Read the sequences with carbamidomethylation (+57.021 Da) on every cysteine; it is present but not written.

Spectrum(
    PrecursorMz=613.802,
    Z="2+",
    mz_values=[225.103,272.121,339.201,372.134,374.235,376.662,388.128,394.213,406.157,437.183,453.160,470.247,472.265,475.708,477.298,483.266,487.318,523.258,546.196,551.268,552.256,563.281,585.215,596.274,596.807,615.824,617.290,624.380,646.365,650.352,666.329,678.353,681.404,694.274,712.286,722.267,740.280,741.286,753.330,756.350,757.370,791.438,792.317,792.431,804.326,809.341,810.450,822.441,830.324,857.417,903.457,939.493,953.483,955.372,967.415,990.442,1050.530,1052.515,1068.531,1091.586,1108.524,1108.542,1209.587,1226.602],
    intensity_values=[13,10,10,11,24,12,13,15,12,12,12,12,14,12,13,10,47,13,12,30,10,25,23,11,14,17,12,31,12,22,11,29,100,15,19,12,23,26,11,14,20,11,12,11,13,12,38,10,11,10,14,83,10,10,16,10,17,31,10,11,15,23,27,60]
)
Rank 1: TGEEEGHLNIK (0.99)
Modified residues: none; Elemental formula: C51H83N15O20; Calculated mass: 1225.5939 Da; Matched intensity: 47%; Cleavages seen: 9 of 10; From protein: Cation channel sperm-associated protein 4 (Catsper4, Q8BVN3); Taxon: Mus musculus; Precursor neutral mass: 1225.589 Da; Residues the ladder does not order: I10-K11
Matched peaks: y3+ = 374.24, y4+ = 487.32, y5+ = 624.38, y6+ = 681.40, y7+ = 810.45, y8+ = 939.49, y8++ = 470.25, y9+ = 1068.53, y10++ = 563.28, b5+ = 546.20, b7+ = 740.28, b9+ = 967.42, y7-H2O+ = 792.43, y9-H2O+ = 1050.53, y10-NH3+ = 1108.52, b6-H2O+ = 585.22, b7-H2O+ = 722.27, a7+ = 712.29, p+ = 1226.60

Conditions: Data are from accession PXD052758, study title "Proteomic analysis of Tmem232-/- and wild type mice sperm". Biological source: Mus musculus. Conditions of this sample: material: sperm from caudal epididymis; time: 8 weeks old; multiplexed genotypes: Tmem232 knockout and wild type. Cleavage enzyme: trypsin. Instrument for these spectra: timsTOF Pro. Charge deconvolution was applied to those fragments whose charge was readable.